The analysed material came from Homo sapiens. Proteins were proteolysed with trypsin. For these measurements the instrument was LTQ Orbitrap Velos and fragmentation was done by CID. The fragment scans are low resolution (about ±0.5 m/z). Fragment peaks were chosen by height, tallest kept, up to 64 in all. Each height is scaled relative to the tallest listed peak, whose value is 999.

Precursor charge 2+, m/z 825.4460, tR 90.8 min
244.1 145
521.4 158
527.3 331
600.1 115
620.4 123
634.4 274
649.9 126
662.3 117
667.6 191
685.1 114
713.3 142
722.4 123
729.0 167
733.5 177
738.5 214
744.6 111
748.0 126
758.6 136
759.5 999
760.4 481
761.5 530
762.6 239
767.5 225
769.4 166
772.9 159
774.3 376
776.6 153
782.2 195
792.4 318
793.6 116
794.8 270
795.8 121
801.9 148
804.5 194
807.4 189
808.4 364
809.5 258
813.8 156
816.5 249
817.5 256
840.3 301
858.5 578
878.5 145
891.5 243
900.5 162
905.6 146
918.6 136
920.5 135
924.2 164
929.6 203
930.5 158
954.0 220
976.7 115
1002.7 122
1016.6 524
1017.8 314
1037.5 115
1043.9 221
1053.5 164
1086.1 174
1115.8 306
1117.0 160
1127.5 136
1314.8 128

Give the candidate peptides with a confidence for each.
IEYEVSAVPTVLAMK
Confidence: near certain

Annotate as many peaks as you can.
759.5,y7
858.5,y8
1016.6,y10
760.4,y7 isotope
792.4,b7
1017.8,y10 isotope
1115.8,y11
634.4,b5
816.5,p-18^2
891.5,b8
929.6,y9
1117.0,y11 isotope
662.3,y6
793.6,b7 isotope